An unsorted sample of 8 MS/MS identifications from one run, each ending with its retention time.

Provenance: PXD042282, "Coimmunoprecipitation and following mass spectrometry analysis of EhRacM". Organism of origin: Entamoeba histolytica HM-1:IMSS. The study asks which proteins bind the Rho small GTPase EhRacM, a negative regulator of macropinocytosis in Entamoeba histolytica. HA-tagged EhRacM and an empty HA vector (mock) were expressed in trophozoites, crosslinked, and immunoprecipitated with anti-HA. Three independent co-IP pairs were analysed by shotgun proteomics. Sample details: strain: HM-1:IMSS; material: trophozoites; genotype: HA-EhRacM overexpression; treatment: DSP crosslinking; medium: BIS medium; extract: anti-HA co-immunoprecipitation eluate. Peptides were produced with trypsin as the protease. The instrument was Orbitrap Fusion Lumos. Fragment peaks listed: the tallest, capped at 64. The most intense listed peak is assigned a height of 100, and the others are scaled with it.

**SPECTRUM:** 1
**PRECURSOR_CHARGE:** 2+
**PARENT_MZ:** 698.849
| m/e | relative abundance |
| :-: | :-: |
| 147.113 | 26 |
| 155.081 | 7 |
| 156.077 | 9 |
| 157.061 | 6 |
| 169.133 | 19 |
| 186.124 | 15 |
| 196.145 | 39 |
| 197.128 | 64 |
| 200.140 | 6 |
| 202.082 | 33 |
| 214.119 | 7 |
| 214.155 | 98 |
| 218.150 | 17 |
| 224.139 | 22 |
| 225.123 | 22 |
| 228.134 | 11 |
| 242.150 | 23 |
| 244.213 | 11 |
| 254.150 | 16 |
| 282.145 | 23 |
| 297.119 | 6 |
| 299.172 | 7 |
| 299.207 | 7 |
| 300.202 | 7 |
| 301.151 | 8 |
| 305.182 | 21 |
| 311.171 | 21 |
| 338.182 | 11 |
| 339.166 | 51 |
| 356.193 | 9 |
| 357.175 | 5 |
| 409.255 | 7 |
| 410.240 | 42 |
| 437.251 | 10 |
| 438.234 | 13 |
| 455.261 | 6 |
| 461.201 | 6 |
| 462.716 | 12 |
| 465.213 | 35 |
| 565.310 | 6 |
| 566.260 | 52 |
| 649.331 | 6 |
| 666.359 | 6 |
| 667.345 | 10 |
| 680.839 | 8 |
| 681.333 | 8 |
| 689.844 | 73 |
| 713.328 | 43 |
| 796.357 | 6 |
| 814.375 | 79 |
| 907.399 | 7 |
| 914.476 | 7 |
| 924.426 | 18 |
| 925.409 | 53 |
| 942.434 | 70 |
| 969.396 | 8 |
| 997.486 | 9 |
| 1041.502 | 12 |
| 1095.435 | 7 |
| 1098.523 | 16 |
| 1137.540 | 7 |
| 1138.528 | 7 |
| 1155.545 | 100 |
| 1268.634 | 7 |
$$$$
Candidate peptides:
1) QLGGVQTFTC(cam)SAK, 0.99
Peak annotations:
1155.55,y11
214.16,a2
814.38,y7
689.84,precursor-H2O++
942.43,y8
925.41,y8-NH3
566.26,y5
339.17,b4-NH3
713.33,y6
465.21,y4
147.11,y1
282.15,b3-NH3
242.15,b2
225.12,b2-NH3
224.14,b2-H2O
305.18,y3
924.43,y8-H2O
218.15,y2
1098.52,y10
438.23,b5-NH3
1041.50,y9
462.72,y8-H2O++
228.13,internal-VQ
338.18,b4-H2O
437.25,b5-H2O
667.35,b7-NH3
356.19,b4
214.12,internal-GGV
1138.53,y11-NH3
1137.54,y11-H2O
914.48,b9-H2O
299.17,b3
1268.63,y12
666.36,b7-H2O
455.26,b5
200.14,y2-H2O
565.31,b6-H2O
RT: 48.4 min

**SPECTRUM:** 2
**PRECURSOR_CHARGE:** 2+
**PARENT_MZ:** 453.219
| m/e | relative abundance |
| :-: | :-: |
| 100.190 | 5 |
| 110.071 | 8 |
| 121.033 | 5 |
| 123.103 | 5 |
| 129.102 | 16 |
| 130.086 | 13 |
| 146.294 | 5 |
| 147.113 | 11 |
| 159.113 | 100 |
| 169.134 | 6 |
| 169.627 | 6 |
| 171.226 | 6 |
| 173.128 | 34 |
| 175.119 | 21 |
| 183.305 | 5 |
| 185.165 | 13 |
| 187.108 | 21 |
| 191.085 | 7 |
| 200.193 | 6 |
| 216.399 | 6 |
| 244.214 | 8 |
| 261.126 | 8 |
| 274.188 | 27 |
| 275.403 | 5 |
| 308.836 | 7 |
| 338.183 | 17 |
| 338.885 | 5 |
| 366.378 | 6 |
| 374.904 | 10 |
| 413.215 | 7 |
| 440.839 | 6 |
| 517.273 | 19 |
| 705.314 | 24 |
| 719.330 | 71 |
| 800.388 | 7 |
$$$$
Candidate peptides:
1) SVSDQDVR, 0.98
Peak annotations:
159.11,a2
719.33,y6
274.19,y2
187.11,b2
175.12,y1
517.27,y4
800.39,y7-H2O
RT: 19.7 min

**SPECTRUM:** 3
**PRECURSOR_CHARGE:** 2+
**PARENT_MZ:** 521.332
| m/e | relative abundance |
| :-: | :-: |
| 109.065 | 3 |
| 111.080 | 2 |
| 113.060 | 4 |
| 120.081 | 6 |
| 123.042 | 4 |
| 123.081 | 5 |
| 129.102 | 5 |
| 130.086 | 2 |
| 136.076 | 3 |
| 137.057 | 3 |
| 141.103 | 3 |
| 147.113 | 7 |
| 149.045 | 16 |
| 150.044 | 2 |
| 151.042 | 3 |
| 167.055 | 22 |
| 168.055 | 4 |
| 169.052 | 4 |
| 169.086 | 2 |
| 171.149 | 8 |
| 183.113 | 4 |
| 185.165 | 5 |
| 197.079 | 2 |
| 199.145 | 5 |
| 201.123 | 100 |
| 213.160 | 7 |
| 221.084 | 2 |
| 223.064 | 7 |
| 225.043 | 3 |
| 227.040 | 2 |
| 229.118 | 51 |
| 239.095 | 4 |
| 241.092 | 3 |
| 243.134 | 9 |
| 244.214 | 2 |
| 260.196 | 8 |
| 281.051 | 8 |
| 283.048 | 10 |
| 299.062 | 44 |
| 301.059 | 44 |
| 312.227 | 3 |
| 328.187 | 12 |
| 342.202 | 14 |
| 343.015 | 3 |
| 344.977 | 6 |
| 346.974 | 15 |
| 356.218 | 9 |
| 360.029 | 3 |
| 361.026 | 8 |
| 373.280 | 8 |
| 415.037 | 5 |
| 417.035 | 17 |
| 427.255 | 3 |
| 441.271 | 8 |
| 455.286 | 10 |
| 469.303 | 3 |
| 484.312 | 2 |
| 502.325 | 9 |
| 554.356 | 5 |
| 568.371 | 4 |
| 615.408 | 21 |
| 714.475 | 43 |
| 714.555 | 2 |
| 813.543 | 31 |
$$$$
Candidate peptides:
1) DLVVLELLK, 0.99
Peak annotations:
201.12,a2
229.12,b2
714.48,y6
813.54,y7
615.41,y5
342.20,internal-VLE
328.19,b3
455.29,internal-VLEL
356.22,internal-LEL
243.13,internal-LE
502.33,y4
441.27,internal-VVLE
260.20,y2
171.15,internal-VV-CO
373.28,y3
213.16,internal-LV
147.11,y1
129.10,y1-H2O
185.17,internal-LV-CO
199.15,internal-VV
469.30,internal-LELL
427.26,b4
312.23,internal-LVV
130.09,y1-NH3
484.31,y4-H2O
RT: 87.3 min

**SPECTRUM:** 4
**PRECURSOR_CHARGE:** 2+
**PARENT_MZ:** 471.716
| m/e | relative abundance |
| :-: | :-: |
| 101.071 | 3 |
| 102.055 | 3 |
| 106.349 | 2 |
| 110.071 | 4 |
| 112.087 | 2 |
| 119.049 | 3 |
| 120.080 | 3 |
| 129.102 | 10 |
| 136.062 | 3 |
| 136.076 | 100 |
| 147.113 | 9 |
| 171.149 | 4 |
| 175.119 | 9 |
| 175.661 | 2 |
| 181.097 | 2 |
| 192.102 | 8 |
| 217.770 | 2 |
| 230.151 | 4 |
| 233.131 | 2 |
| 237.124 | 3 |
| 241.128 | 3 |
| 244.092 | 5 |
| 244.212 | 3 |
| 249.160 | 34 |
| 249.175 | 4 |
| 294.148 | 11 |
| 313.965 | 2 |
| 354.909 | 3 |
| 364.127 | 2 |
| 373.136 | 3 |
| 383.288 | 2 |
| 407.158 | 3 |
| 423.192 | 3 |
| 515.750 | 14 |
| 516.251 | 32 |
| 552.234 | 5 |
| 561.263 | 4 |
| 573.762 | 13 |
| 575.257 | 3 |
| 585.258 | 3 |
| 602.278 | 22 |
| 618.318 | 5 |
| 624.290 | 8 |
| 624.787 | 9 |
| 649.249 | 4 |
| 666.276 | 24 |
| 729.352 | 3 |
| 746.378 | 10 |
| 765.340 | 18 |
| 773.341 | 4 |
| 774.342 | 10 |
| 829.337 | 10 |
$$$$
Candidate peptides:
1) LYNEEM(ox)K, 0.99
Peak annotations:
136.08,Imm-Y
249.16,a2
666.28,y5
602.28,y5-CH4SO
765.34,y6-CH4SO
294.15,y2
829.34,y6
129.10,y1-H2O
147.11,y1
244.09,internal-NE
552.23,y4
230.15,y2-CH4SO
649.25,y5-NH3
423.19,y3
102.06,Imm-E
373.14,internal-NEE
407.16,internal-YNE
RT: 21.7 min

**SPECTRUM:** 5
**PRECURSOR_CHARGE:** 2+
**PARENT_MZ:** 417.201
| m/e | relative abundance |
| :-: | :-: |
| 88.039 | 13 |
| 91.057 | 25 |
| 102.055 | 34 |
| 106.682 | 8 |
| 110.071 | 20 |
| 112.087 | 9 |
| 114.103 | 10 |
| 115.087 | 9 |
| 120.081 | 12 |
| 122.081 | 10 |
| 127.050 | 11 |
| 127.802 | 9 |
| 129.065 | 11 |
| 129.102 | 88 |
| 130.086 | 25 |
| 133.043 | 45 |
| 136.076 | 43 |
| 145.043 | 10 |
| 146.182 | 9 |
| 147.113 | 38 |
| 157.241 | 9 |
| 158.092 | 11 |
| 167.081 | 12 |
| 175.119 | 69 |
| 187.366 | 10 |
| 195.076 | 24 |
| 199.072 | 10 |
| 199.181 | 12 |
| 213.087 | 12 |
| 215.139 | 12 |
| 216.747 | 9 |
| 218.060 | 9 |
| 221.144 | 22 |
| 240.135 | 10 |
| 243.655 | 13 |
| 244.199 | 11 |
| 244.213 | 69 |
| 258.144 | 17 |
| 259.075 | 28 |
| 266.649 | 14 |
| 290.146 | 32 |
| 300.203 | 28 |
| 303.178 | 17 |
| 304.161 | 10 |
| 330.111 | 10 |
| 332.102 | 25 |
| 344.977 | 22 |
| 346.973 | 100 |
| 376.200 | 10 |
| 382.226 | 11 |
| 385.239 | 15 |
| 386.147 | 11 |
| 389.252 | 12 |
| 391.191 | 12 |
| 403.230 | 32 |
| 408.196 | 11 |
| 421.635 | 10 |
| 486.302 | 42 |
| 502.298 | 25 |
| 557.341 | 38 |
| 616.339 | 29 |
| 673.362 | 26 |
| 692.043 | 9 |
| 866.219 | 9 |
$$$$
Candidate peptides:
1) C(cam)GNVIDR, 0.99
Peak annotations:
175.12,y1
133.04,a1
290.15,y2
403.23,y3
616.34,y5
673.36,y6
502.30,y4
332.10,b3
88.04,Imm-D
158.09,y1-NH3
408.20,precursor-H2O++
218.06,b2
112.09,Imm-R-NH3
RT: 23.7 min

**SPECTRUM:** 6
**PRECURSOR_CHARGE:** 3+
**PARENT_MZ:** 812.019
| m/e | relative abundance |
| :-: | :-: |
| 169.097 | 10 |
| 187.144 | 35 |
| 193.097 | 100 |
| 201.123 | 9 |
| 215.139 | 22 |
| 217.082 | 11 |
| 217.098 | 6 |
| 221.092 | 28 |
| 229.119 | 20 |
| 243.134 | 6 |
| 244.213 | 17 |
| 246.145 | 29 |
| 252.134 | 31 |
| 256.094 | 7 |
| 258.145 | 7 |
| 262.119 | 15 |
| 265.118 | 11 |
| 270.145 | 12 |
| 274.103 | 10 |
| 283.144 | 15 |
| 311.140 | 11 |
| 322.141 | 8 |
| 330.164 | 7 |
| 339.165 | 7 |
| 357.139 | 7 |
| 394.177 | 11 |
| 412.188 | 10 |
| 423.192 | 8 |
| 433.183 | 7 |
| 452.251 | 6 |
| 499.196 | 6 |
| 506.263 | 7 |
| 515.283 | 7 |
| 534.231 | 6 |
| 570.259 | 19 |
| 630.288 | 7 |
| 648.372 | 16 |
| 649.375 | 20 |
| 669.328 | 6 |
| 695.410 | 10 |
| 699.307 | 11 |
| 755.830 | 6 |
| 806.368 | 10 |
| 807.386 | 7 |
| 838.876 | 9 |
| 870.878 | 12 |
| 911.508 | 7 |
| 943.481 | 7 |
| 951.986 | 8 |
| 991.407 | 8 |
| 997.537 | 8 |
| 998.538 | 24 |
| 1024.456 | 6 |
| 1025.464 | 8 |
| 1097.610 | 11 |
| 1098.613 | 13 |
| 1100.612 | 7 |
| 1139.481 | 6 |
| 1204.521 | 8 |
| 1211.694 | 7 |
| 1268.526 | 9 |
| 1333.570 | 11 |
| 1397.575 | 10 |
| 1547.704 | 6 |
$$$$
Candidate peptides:
1) GYTDGTVETLEEDAM(ox)HVFM(ox)EK, 0.99
Peak annotations:
193.10,a2
221.09,b2
570.26,y4
870.88,y14++
394.18,internal-VFM(ox)
1333.57,y11-CH4SO
274.10,internal-TDG
1397.58,y11
838.88,y14-CH4SO++
1268.53,y10
322.14,b3
423.19,y3
330.16,internal-TVE
256.09,internal-TDG-H2O
506.26,y4-CH4SO
258.15,y2-H2O
1139.48,y9
669.33,y5
755.83,y12++
1024.46,y8
1547.70,y13-CH4SO
Looks chimeric with: FYTLVSYVPVASFK [z=2] - b2 311.14, b3 412.19, y4 452.25, y6 648.37, y9 997.54
RT: 82.2 min

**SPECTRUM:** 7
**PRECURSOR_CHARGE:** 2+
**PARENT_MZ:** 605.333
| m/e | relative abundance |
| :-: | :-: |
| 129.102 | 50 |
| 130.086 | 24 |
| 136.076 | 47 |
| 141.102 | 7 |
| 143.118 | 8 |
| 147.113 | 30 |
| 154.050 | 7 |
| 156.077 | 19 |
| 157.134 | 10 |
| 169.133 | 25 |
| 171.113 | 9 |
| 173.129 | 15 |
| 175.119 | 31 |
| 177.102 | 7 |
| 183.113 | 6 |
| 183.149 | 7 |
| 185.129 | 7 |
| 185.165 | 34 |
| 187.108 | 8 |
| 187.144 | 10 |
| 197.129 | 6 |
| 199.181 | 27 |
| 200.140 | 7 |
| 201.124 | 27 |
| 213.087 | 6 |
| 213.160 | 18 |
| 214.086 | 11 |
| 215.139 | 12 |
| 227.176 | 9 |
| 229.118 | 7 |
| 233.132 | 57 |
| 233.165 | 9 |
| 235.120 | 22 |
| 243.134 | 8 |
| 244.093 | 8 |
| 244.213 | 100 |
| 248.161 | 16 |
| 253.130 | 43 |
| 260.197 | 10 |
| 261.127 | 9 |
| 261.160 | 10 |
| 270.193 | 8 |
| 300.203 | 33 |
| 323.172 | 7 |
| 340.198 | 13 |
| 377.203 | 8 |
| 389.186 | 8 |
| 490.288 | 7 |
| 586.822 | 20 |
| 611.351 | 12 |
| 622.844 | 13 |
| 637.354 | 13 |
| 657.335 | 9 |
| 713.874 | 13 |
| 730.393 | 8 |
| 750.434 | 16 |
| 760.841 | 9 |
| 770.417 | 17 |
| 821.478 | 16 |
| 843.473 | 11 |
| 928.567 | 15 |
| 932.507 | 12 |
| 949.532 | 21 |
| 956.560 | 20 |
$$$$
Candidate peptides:
1) M(ox)IQAIFLETK, 0.99
Peak annotations:
233.13,a2
129.10,y1-H2O
147.11,y1
130.09,y1-NH3
949.53,y8
248.16,y2
821.48,y7
750.43,y6
637.35,y5
932.51,y8-NH3
261.13,b2
389.19,b3
377.20,y3
490.29,y4
197.13,b2-CH4SO
RT: 64.4 min

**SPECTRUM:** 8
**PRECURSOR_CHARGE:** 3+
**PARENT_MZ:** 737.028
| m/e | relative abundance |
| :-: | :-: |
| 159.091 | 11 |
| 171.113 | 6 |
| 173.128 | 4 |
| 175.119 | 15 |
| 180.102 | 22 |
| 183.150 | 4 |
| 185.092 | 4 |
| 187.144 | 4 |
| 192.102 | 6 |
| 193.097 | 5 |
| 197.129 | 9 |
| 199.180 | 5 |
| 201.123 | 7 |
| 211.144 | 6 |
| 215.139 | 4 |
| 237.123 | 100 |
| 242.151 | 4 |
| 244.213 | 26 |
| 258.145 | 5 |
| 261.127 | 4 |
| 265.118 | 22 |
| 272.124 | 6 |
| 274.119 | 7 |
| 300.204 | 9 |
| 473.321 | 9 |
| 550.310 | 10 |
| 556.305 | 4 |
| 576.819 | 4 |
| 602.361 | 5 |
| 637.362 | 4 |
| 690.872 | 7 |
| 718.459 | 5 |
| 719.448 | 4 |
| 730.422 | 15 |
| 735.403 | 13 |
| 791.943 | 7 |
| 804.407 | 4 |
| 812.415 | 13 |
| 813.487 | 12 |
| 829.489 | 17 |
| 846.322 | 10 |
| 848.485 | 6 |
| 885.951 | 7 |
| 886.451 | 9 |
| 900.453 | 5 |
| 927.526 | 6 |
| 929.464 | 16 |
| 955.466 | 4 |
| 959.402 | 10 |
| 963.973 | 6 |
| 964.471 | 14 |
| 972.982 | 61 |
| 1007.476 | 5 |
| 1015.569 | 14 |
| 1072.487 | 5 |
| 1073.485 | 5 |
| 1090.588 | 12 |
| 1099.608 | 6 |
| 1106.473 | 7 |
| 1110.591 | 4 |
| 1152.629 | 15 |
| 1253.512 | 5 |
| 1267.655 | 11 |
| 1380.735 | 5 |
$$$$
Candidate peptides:
1) TYSSFNELDHWVQEGLKR, 0.99
Peak annotations:
237.12,a2
972.98,y16++
265.12,b2
829.49,y7
929.46,y15++
1152.63,y9
175.12,y1
730.42,y6
964.47,y16-NH3++
1015.57,y8
812.42,y13++
1267.66,y10
159.09,Imm-W
886.45,y14++ isotope
473.32,y4
885.95,y14++
690.87,y11++
171.11,internal-GL
963.97,y16-H2O++
1380.74,y11
602.36,y5
576.82,y9++
RT: 73.5 min